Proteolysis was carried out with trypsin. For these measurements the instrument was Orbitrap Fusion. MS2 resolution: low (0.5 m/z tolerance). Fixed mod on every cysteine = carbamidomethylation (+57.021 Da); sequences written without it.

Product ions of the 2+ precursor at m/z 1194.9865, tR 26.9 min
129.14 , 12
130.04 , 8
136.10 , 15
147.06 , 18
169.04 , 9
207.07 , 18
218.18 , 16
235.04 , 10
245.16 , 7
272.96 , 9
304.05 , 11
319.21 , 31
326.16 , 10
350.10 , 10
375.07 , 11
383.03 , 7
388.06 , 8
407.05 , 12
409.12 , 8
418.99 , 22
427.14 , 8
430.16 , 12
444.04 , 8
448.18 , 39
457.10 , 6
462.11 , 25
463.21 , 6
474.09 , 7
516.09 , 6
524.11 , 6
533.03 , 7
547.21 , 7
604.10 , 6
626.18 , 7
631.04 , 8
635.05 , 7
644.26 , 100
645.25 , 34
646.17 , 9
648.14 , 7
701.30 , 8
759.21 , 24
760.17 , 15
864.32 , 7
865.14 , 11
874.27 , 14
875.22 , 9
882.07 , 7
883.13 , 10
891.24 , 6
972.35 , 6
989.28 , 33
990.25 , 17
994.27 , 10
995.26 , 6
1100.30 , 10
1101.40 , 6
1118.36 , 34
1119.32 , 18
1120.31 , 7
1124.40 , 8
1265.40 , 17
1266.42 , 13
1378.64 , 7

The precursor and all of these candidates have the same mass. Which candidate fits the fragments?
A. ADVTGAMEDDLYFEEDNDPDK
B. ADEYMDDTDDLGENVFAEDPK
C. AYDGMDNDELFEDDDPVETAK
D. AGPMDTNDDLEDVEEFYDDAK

Answer C: AYDGMDNDELFEDDDPVETAK. b and y ions that find a matching peak: 5 for A, 1 for B, 17 for C and 4 for D.

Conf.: 0.99
Fragment assignments: y1 (147.06), y2 (218.18), y3 (319.21), y4 (448.18), y5 (547.21), y6 (644.26), y7 (759.21), y8 (874.27), y9 (989.28), y10 (1118.36), y11 (1265.40), y12 (1378.64), b2 (235.04), b3 (350.10), b4 (407.05), b8 (882.07), b10 (1124.40), y4-H2O (430.16), y6-H2O (626.18), y9-NH3 (972.35), y10-H2O (1100.30), b6-H2O (635.05), b8-H2O (864.32), b8-NH3 (865.14), b9-NH3 (994.27), a2 (207.07), imm. Y (136.10), y6 iso1 (645.25), y7 iso1 (760.17), y8 iso1 (875.22), y9 iso1 (990.25), b9-NH3 iso1 (995.26), y10 iso1 (1119.32), y11 iso1 (1266.42)